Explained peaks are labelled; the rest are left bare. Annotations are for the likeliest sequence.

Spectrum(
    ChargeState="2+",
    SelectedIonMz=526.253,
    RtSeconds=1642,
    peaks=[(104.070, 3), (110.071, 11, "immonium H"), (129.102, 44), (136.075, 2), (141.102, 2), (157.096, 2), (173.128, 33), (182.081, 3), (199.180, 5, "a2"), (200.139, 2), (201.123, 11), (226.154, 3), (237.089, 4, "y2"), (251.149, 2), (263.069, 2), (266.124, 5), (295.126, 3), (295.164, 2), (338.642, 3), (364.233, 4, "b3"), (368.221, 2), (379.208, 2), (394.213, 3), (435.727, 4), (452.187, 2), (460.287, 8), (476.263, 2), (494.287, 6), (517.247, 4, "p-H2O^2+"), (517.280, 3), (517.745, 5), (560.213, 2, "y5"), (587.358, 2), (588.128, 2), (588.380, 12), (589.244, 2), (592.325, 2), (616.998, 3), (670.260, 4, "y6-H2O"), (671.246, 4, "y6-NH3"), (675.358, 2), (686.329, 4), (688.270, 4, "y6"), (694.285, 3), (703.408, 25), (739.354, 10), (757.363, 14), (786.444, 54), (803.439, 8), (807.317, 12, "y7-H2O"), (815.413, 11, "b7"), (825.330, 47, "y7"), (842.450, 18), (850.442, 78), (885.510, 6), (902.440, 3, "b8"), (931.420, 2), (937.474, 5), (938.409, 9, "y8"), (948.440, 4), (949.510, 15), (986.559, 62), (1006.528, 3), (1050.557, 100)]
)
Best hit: ILHQEGHSM
P(correct): 0.99
Mods: none | Formula: C44H70N14O14S | Calculated monoisotopic mass: 1050.4917 Da | Matched intensity: 17% | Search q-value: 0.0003 | From protein: U4/U6 small nuclear ribonucleoprotein Prp4 (PRPF4, O43172) | Location: 358-366
Probably mixed in: TVM(+15.99)DKTRAL (2+), giving b2 201.123, y4 460.287, y5 588.380, y6 703.408, y7 850.442, y8 949.510

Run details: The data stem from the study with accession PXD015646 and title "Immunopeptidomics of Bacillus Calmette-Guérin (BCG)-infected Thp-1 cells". Sample conditions: organism: Homo sapiens infected with Mycobacterium bovis BCG; strain: THP-1; material: macrophage-like cells (PMA-differentiated); treatment: infection with BCG-GFP; extract: HLA class I-bound peptides (W6/32 immunoprecipitation); fraction: pooled odd HPLC fractions. The peptides under study were measured in the absence of a protease digestion step. Data acquired on Orbitrap Fusion Lumos.